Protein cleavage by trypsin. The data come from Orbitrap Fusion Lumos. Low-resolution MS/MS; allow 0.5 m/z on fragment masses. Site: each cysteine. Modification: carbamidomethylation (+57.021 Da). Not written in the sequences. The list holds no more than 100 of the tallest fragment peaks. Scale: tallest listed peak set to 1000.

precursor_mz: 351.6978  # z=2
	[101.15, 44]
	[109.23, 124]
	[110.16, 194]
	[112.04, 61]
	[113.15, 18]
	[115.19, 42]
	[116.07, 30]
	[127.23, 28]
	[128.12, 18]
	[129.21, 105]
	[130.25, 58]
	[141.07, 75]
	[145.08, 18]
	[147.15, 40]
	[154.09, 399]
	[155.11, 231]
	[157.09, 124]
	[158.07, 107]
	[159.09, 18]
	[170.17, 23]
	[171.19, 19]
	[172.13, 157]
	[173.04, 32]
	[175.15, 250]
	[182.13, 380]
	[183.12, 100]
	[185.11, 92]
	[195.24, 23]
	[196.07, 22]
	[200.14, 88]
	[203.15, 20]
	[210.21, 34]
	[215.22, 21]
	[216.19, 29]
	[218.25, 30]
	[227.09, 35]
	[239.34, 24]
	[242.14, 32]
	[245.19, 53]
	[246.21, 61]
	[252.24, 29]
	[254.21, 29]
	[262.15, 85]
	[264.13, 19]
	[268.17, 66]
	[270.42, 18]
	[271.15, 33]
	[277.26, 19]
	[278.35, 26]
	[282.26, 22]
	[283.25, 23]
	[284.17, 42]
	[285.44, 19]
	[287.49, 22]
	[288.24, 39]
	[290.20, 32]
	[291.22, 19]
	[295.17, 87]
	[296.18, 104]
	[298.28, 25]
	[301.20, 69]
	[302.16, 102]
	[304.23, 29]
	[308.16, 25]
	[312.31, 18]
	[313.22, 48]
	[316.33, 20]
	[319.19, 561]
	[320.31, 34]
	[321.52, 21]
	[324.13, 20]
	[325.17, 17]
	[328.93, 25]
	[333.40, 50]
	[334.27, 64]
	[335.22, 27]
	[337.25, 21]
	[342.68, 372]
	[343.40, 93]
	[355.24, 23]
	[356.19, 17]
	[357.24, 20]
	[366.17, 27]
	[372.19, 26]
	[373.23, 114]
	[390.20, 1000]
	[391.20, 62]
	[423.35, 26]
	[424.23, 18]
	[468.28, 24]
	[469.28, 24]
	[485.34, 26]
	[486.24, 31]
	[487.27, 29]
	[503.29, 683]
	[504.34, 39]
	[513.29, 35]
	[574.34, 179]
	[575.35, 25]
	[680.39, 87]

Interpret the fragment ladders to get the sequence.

The uncharged mass of the precursor at m/z 351.6978 (2+) is 701.381 Da.

The y-ion series, read from the C-terminus, with a start of 19.018 (water plus a proton):
y1 175.15: +156.13 = R
y2 262.15: +87.00 = S
y3 319.19: +57.04 = G
y4 390.20: +71.01 = A
y5 503.29: +113.09 = L/I
y6 574.34: +71.05 = A
The gap from the last y ion to the whole peptide (MH+) is 128.05, which corresponds to K/Q

b series from the N-terminal end, starting value H+ (1.007):
b2 200.14: +199.13 = a gap, perhaps A + K/Q
b3 313.22: +113.08 = L/I

The peptide assignment is QALAGSR, for which the calculated mass is 701.382 Da. Caveat: nothing in these steps tells L from I or K from Q.

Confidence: confident
Marked peaks: 101.15 -> a1 | 157.09 -> y1-H2O | 172.13 -> a2 | 175.15 -> y1 | 182.13 -> b2-H2O | 200.14 -> b2 | 262.15 -> y2 | 295.17 -> b3-H2O | 296.18 -> b3-NH3 | 301.20 -> y3-H2O | 302.16 -> y3-NH3 | 313.22 -> b3 | 319.19 -> y3 | 342.68 -> p-H2O++ | 372.19 -> y4-H2O | 373.23 -> y4-NH3 | 390.20 -> y4 | 391.20 -> y4 iso1 | 485.34 -> y5-H2O | 486.24 -> y5-NH3 | 503.29 -> y5 | 504.34 -> y5 iso1 | 574.34 -> y6 | 575.35 -> y6 iso1